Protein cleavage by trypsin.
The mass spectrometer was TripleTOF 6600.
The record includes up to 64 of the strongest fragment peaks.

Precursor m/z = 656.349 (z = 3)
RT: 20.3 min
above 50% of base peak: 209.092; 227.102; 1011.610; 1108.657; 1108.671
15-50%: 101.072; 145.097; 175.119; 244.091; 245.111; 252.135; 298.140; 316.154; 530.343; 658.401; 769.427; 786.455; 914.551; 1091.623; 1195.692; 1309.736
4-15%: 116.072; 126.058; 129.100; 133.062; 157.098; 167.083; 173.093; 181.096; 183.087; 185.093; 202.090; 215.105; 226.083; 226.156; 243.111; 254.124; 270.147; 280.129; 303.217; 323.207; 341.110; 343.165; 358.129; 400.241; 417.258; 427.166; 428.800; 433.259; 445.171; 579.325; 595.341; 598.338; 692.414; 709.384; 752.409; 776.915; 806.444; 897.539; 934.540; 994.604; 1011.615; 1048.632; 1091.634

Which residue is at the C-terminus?
Arginine [R].

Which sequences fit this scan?
(ac)-TTAVDQNSPPKQQLNKR
ID confidence: very high, 99%

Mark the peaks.
1108.657 y9 | 1011.610 y8 | 227.102 b2-18 | 786.455 y6 | 244.091 int DQ | 1195.692 y10 | 298.140 b3-18 | 658.401 y5 | 914.551 y7 | 1309.736 y11 | 175.119 y1 | 316.154 b3 | 530.343 y4 | 245.111 b2 | 145.097 int TA-28 | 101.072 imm. Q | 769.427 y6-17 | 173.093 int TA | 323.207 int PPK | 417.258 y3 | 226.156 int PK | 167.083 int SP-18 | 157.098 int SP-28 | 579.325 int PPKQQ | 116.072 a1 | 185.093 int SP | 243.111 int QN | 303.217 y2 | 776.915 y13^2 | 692.414 int PPKQQL | 445.171 int DQNS | 1091.634 y9-17 | 215.105 int VD | 897.539 y7-17

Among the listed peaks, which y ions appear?
y1, y2, y3, y4, y5, y6, y7, y8, y9, y10, y11 and y13.

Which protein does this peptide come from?
Putative proline/betaine transporter (Cgl2917, Q8NLM4), residues 2 to 18.